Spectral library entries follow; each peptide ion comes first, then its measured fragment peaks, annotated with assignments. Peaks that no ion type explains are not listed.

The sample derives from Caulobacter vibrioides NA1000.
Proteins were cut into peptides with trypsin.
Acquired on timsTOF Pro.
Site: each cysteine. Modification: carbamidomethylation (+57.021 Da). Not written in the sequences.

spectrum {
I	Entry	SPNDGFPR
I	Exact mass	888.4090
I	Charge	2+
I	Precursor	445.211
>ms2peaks
#1 255.140: 12 y2-NH3+
#2 272.170: 15 y2+
#3 281.122: 7 b3-H2O+
#4 299.136: 4 b3+
#5 327.129: 4 internal PND
#6 392.695: 5 y7-H2O++
#7 414.165: 8 b4+
#8 454.154: 3 b5-NH3+
#9 476.260: 58 y4+
#10 591.284: 48 y5+
#11 688.303: 33 y6-NH3+
#12 705.331: 100 y6+
#13 785.366: 4 y7-NH3+
#14 802.388: 22 y7+
}
Probability: 99%

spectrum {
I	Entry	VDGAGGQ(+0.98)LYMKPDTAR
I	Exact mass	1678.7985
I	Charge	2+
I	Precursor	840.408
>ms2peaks
#1 215.103: 2 b2+
#2 347.203: 9 y3+
#3 559.282: 19 y5+
#4 568.242: 1 b7-H2O+
#5 586.247: 3 b7+
#6 640.817: 2 y11++
#7 641.319: 2 y11++ 13C
#8 687.368: 6 y6+
#9 733.355: 6 y14++
#10 790.870: 5 y15++
#11 801.394: 4 y7-NH3+
#12 818.421: 6 y7+
#13 831.892: 1 parent-NH3++
#14 862.396: 2 b9+
#15 981.494: 10 y8+
#16 1094.560: 3 y9+
#17 1465.694: 2 y14+
#18 1679.806: 100 parent+
}
Probability: 95%

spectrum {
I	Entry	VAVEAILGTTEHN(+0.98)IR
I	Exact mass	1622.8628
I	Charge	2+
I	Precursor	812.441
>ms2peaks
#1 288.203: 20 y2+
#2 371.190: 9 internal AVEA
#3 385.218: 7 y3-H2O+
#4 386.210: 6 y3-NH3+
#5 403.234: 10 y3+
#6 436.226: 8 y7++
#7 452.256: 7 b5-H2O+
#8 470.265: 22 b5+
#9 540.290: 17 y4+
#10 583.348: 49 b6+
#11 613.341: 12 y11++
#12 677.852: 20 y12++
#13 696.427: 15 b7+
#14 727.382: 7 y13++
#15 727.877: 8 y13++ 13C
#16 770.376: 14 y6+
#17 803.940: 6 parent-NH3++
#18 928.446: 47 y8+
#19 1041.535: 38 y9+
#20 1154.611: 12 y10+
#21 1336.698: 7 b13+
#22 1623.880: 100 parent+
}
Probability: 98%

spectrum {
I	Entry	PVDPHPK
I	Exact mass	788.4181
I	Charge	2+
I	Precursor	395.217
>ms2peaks
#1 244.163: 5 y2+
#2 294.147: 7 b3-H2O+
#3 313.158: 11 b6-H2O++
#4 350.147: 5 internal DPH
#5 381.222: 9 y3+
#6 478.276: 100 y4+
#7 518.266: 10 a5+
#8 546.262: 4 b5+
#9 593.302: 8 y5+
#10 692.378: 2 y6+
}
Probability: 95%